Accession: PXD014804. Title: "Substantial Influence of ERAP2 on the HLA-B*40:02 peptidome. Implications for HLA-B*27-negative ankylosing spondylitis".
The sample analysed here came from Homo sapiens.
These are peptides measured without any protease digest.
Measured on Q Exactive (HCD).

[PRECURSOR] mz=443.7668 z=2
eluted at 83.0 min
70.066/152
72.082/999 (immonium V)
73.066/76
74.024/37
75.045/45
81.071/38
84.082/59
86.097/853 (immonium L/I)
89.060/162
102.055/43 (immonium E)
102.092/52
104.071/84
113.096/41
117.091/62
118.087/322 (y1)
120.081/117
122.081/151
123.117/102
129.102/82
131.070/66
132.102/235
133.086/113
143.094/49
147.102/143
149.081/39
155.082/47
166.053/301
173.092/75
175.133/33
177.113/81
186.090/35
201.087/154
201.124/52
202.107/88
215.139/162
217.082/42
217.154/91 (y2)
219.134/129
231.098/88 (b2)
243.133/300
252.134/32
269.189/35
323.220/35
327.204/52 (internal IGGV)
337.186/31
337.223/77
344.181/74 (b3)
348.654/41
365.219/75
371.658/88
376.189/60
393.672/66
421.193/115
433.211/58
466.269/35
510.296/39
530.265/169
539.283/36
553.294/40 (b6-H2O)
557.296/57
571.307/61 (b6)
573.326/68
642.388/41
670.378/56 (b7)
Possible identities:
- TEIIGGVVV: 98%
PTMs: none
Chemical formula: C40H71N9O13
Bonds covered: 5 of 8
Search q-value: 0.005
Organism: Homo sapiens
Measured neutral mass: 885.519 Da